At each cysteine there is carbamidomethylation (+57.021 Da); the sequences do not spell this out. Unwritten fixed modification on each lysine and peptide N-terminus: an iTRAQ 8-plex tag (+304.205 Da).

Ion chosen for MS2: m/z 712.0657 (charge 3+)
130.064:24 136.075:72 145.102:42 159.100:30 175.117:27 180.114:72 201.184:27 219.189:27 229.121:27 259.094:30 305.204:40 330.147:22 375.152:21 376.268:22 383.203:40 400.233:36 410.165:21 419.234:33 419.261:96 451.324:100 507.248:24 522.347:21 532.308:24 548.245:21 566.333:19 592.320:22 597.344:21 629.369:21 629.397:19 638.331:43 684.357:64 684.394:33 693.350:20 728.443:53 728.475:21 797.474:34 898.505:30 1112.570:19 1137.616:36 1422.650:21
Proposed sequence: NPIVFFDVTIGNIPAGR 0.99
Modifications: only the fixed ones
Formula: C92[13C]7H156N25[15N]O26
Theoretical neutral mass: 2133.1889 Da
Explained intensity: 27%
Measured neutral mass: 2133.175 Da
Order taken from the database: P2-I3, F5-D7, G11-I13, P14-G16
Assigned peaks:
130.064 24 none
136.075 72 none
145.102 42 none
159.100 30 none
175.117 27 y1
180.114 72 none
201.184 27 none
219.189 27 none
229.121 27 none
259.094 30 none
305.204 40 none
330.147 22 none
375.152 21 none
376.268 22 none
383.203 40 y4-NH3
400.233 36 y4
410.165 21 none
419.234 33 none
419.261 96 b1
451.324 100 none
507.248 24 none
522.347 21 none
532.308 24 none
548.245 21 none
566.333 19 none
592.320 22 none
597.344 21 none
629.369 21 none
629.397 19 b3
638.331 43 none
684.357 64 none
684.394 33 y7
693.350 20 none
728.443 53 none
728.475 21 b4
797.474 34 y8
898.505 30 y9
1112.570 19 none
1137.616 36 b7
1422.650 21 none

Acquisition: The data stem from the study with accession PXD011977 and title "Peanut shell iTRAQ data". Sample: Arachis hypogaea. Sample conditions: run type: fraction series; material: shell; extract: high-pH reversed-phase peptide fraction; itraq channels: mixed treatment conditions. Enzyme used for proteolysis: trypsin. What were the spectra measured on? TripleTOF 5600.